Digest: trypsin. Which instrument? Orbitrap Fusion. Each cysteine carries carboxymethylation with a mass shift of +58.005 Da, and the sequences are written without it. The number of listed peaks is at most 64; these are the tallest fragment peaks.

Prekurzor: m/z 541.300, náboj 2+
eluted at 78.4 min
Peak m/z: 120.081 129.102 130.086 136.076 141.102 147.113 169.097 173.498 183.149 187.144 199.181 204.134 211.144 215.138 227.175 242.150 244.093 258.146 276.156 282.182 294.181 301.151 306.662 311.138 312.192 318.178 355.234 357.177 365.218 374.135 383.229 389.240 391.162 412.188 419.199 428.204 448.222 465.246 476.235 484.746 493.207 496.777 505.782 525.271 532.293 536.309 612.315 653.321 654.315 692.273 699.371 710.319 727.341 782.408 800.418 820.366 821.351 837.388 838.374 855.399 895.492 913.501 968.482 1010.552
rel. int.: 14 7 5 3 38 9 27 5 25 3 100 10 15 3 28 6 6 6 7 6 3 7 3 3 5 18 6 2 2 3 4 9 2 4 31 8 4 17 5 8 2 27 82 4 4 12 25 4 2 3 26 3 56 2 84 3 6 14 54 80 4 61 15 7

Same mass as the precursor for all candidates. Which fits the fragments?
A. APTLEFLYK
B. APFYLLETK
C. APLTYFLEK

C fits best.

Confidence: 99%
Annotation: 120.081: immonium F | 129.102: y1-18 | 130.086: y1-17 | 136.076: immonium Y | 141.102: a2 | 147.113: y1 | 169.097: b2 | 183.149: internal-PL-28 | 187.144: internal-LT-28 | 211.144: internal-PL | 215.138: internal-LT | 258.146: y2-18 | 276.156: y2 | 282.182: b3 | 294.181: internal-PLT-18 | 311.138: internal-YF | 312.192: internal-PLT | 365.218: b4-18 | 383.229: b4 | 389.240: y3 | 412.188: internal-TYF | 496.777: y8-18(2+) | 505.782: y8(2+) | 525.271: internal-LTYF | 532.293: p-18(2+) | 536.309: y4 | 699.371: y5 | 782.408: y6-18 | 800.418: y6 | 895.492: y7-18 | 913.501: y7 | 1010.552: y8
Likely co-fragmented peptide: LLQDFFNGK (2+, m/z 541.29): 204.134: y2 | 227.175: b2 | 318.178: y3 | 355.234: b3 | 465.246: y4 | 612.315: y5 | 727.341: y6 | 855.399: y7 | 968.482: y8